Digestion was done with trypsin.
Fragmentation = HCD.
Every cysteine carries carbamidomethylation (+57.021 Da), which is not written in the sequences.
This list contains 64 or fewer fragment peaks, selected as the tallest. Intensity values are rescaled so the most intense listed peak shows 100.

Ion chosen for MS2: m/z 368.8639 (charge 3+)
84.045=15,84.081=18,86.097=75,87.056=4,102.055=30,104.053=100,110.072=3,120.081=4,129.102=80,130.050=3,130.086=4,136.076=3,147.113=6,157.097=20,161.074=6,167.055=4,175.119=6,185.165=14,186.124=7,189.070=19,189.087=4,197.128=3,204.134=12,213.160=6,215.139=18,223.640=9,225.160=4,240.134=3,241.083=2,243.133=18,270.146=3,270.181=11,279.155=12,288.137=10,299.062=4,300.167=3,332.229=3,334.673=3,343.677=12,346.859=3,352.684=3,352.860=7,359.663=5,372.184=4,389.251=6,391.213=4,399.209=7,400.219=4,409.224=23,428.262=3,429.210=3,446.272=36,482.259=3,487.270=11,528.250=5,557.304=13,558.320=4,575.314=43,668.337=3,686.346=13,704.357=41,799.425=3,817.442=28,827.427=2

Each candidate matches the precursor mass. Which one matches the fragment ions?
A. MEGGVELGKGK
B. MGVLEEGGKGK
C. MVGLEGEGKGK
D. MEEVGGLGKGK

The answer is B. Matching b and y ions: 5 for A, 14 for B, 11 for C and 5 for D.

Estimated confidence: 99%
Assignments: 84.045 imm E-H2O, 84.081 imm K-NH3, 86.097 imm L/I, 102.055 imm E, 104.053 imm M, 129.102 y1-H2O, 130.086 y1-NH3, 147.113 y1, 157.097 int. GV, 161.074 a2, 185.165 int. VL-CO, 186.124 y2-H2O, 189.070 b2, 204.134 y2, 213.160 int. VL, 215.139 int. LE-CO, 223.640 y5^2+, 243.133 int. LE, 270.181 int. GVL, 279.155 y6-H2O^2+, 288.137 b3, 300.167 int. GGKG, 332.229 y3, 343.677 y7-H2O^2+, 352.684 y7^2+, 389.251 y4, 400.219 y8-H2O^2+, 409.224 y8^2+, 446.272 y5, 487.270 y10^2+, 557.304 y6-H2O, 575.314 y6, 686.346 y7-H2O, 704.357 y7, 799.425 y8-H2O, 817.442 y8